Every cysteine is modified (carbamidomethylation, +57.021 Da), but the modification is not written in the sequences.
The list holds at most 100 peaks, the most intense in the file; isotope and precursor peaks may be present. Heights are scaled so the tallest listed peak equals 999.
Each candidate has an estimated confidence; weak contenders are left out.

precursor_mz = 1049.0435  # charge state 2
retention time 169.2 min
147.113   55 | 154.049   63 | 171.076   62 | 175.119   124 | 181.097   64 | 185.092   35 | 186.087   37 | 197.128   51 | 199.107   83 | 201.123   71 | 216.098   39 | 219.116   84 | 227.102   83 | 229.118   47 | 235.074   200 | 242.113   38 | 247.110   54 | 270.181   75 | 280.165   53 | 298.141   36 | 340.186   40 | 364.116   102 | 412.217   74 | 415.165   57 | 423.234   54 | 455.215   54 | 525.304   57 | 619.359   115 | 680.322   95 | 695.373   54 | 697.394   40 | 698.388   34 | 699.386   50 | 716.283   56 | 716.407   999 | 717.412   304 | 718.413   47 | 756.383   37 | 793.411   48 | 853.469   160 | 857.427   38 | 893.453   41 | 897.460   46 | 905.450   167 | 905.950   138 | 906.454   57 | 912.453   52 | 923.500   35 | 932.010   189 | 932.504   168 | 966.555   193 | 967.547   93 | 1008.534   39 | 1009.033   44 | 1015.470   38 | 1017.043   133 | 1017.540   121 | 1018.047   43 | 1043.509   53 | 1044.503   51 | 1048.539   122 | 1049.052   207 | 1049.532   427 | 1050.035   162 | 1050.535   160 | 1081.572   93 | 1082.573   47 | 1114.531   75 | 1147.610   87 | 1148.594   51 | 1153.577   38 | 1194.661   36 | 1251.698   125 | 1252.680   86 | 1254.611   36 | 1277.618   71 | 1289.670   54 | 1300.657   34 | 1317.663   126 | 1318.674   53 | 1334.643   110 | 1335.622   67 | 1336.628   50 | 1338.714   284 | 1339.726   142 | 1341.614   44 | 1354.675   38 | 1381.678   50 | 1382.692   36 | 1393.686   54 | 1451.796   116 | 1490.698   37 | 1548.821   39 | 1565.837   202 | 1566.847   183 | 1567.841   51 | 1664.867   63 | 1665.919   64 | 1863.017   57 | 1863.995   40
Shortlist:
  SM(ox)PTVNLSGLDLHPPVTFR, almost certain
Modified residues: oxidation on M2; Formula: C93H149N25O28S; Error: -0.0 ppm; Backbone bonds with an ion: 13 of 18; Taxon: Danio rerio; Residues whose order the peaks leave open: S1-M2, P3-V5, P15-V16, T17-F18
Peak annotations: y6 = 716.41, y6 isotope = 717.41, y12 = 1338.71, y14 = 1565.84, b2 = 235.07, y8 = 966.56, y17++ = 932.01, y14 isotope = 1566.85, y17++ isotope = 932.50, y7 = 853.47, y12 isotope = 1339.73, prec-CH4SO++ = 1017.04, y11 = 1251.70, y1 = 175.12, prec-CH4SO++ isotope = 1017.54, y13 = 1451.80, y5 = 619.36, y9 = 1081.57, internal PT = 199.11, internal PTVN = 412.22, internal TV = 201.12, internal PT-H2O = 181.10, b2-CH4SO = 171.08, b4-H2O = 415.17, internal PTVNL = 525.30, y17 = 1863.02, b7-CH4SO = 695.37, y3 = 423.23, internal PV = 197.13, y14 2nd isotope = 1567.84, y6-NH3 = 699.39, b13 = 1381.68, y6 2nd isotope = 718.41, y9 isotope = 1082.57, internal LD = 229.12, prec-CH4SO++ 2nd isotope = 1018.05, y14-NH3 = 1548.82, b13 isotope = 1382.69, y10 = 1194.66, y17-NH3++ = 923.50, y6-H2O = 698.39

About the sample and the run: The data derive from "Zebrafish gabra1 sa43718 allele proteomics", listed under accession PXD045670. The biological material was derived from Danio rerio. The sample: material: whole brain homogenate. Protease used: trypsin. What were the spectra measured on? Q Exactive.